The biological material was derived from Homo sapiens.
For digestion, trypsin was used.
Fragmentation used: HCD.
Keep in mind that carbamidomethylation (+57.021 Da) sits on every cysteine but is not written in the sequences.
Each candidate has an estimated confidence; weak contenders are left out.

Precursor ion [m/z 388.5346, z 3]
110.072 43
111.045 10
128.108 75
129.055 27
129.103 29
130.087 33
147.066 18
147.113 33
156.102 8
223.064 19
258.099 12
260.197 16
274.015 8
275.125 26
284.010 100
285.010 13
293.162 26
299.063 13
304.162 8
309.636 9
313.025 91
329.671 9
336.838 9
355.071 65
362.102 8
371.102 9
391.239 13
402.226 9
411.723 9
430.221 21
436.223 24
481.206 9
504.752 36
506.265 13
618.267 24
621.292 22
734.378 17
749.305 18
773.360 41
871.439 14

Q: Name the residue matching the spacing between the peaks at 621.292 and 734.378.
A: The observed gap, 113.086, agrees with the residue mass of leucine or isoleucine (L/I), 113.084.

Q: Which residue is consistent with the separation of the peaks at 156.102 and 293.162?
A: The gap equals 137.060 and corresponds to histidine (H), which has a residue mass of 137.059.

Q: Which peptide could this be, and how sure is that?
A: (ac)-IHHLDDMLK [secure]

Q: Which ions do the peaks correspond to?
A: 110.072: immonium H | 128.108: a1 | 129.103: y1-18 | 130.087: y1-17 | 147.113: y1 | 156.102: b1 | 260.197: y2 | 275.125: HH internal | 293.162: b2 | 329.671: b5^2+ | 336.838: y8^3+ | 362.102: DDM internal | 391.239: y3 | 402.226: a3 | 430.221: b3 | 436.223: y7^2+ | 481.206: HLDD internal | 504.752: y8^2+ | 506.265: y4 | 621.292: y5 | 734.378: y6 | 773.360: b6 | 871.439: y7